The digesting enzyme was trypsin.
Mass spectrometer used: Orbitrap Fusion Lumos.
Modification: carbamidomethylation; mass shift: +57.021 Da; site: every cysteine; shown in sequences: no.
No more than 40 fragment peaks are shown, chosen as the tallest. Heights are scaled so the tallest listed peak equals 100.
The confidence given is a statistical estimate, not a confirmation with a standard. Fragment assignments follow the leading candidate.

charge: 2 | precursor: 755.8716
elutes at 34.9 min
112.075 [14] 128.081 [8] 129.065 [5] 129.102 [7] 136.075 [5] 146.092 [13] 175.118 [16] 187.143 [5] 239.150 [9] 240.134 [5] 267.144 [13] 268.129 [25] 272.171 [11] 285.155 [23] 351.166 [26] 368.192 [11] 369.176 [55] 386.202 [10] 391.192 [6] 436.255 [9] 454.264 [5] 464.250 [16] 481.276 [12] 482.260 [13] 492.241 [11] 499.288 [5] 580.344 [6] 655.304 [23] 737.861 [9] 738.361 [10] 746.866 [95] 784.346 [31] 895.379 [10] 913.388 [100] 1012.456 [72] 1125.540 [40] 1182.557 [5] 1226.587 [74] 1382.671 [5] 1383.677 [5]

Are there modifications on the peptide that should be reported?
Yes (formylation on K2).

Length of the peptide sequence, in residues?
The peptide has 12 residues.

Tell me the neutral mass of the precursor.
Mass (neutral) 1509.729 Da, computed as (m/z − 1.00728) × 2.

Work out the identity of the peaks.
y1 at 175.12 | y3 at 391.19 | y4 at 492.24 | y5 at 655.30 | y6 at 784.35 | y7 at 913.39 | y8 at 1012.46 | y9 at 1125.54 | y10 at 1226.59 | y11 at 1382.67 | b2 at 285.16 | b3 at 386.20 | b4 at 499.29 | y7-H2O at 895.38 | b2-H2O at 267.14 | b2-NH3 at 268.13 | b3-H2O at 368.19 | b3-NH3 at 369.18 | b4-H2O at 481.28 | b4-NH3 at 482.26 | b5-H2O at 580.34 | prec-H2O++ at 746.87 | immonium Y at 136.08 | y11 isotope at 1383.68

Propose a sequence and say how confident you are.
QK[Formyl]TLVEEYTSER
Chance of being right: 90%